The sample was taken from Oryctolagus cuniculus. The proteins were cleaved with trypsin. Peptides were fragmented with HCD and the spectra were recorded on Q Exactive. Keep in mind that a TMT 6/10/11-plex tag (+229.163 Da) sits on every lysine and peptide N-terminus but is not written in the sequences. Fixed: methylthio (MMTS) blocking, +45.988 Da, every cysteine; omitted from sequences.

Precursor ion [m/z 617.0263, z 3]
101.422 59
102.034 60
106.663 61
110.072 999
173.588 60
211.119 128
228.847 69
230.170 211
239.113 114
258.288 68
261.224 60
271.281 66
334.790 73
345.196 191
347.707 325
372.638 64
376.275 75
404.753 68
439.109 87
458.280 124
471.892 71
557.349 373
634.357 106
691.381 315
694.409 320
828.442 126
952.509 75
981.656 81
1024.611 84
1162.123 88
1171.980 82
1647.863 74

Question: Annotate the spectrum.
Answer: immonium H 110.072, b3 557.349, b4^2 347.707, b4 694.409, y4 691.381, cleaved tag 230.170, b1 345.196, int TH-28 211.119, y5 828.442, b2 458.280, int TH 239.113, y3 634.357, y1 376.275

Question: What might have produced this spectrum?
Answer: N[Deamidated]LVHIITHGEEK (0.99)